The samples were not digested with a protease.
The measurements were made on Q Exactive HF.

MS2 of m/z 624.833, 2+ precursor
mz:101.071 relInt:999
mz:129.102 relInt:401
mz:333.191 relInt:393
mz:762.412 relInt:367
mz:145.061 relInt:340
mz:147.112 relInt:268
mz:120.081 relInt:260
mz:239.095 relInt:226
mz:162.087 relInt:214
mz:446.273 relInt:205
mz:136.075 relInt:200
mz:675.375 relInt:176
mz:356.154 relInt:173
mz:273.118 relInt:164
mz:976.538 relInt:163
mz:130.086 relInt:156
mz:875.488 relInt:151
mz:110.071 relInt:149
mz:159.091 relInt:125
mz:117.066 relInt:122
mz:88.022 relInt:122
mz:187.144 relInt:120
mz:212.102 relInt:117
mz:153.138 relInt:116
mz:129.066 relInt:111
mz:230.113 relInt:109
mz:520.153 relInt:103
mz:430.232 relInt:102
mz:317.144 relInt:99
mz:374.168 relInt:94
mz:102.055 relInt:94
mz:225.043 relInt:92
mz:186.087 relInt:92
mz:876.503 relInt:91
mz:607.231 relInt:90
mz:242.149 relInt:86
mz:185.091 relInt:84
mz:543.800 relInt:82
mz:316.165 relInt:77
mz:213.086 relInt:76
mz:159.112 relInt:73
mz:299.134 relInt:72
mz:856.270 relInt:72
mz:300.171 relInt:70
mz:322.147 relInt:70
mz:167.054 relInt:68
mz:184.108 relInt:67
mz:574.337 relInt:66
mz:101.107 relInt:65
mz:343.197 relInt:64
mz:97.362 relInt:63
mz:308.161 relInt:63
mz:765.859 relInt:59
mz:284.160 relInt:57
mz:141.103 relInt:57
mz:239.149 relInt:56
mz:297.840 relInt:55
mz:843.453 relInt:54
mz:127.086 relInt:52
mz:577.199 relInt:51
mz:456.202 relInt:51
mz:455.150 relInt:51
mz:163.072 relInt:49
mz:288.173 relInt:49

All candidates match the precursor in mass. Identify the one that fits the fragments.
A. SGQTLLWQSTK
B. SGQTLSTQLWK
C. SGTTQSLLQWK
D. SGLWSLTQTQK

B (SGQTLSTQLWK). Matching the b and y ions to the spectrum gives 7 for A, 11 for B, 4 for C and 2 for D.

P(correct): 99%
Fragment annotation:
101.071: immonium Q
101.107: immonium K
117.066: a2
129.102: y1-H2O
130.086: y1-NH3
145.061: b2
147.112: y1
159.091: immonium W
273.118: b3
299.134: internal STQ-H2O
316.165: y2-NH3
317.144: internal STQ
333.191: y2
343.197: internal QTL
356.154: b4-H2O
374.168: b4
430.232: internal QTLS
446.273: y3
543.800: y9-H2O²⁺
574.337: y4
675.375: y5
762.412: y6
875.488: y7
876.503: y7 M+1
976.538: y8